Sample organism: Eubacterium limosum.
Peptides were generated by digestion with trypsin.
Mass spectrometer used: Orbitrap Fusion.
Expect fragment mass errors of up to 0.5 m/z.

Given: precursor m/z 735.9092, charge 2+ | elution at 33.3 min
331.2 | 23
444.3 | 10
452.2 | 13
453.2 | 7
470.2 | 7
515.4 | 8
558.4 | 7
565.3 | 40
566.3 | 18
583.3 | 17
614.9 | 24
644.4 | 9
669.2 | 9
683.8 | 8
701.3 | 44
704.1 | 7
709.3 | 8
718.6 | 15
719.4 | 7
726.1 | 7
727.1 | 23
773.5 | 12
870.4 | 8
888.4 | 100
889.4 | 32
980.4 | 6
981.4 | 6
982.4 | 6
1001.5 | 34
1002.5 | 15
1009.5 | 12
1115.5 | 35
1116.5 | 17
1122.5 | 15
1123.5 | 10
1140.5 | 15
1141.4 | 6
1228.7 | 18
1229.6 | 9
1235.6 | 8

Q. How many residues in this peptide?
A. The peptide has 13 residues.

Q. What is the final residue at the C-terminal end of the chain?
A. K, lysine.

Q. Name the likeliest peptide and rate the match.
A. ELLNIDEEAILAK
Match confidence: 0.99

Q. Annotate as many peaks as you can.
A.
ion	m/z
y3	331.2
y4	444.3
b4-H2O	452.2
b4	470.2
y5	515.4
y10++	558.4
b5-H2O	565.3
b5	583.3
y11++	614.9
y6	644.4
p-H2O++	727.1
y7	773.5
y8-H2O	870.4
y8	888.4
y8 isotope	889.4
y9	1001.5
y9 isotope	1002.5
b9-H2O	1009.5
y10	1115.5
y10 isotope	1116.5
b10-H2O	1122.5
b10	1140.5
b10 isotope	1141.4
y11	1228.7
y11 isotope	1229.6
b11-H2O	1235.6

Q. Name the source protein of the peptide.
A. Aminohydrolase SsnA (ssnA, A0ABT5UMT8), residues 417 to 429 (shared; other genes: 2).

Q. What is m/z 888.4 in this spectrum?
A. It is y8 at m/z 888.4: the last 8 residues (DEEAILAK), charge 1+.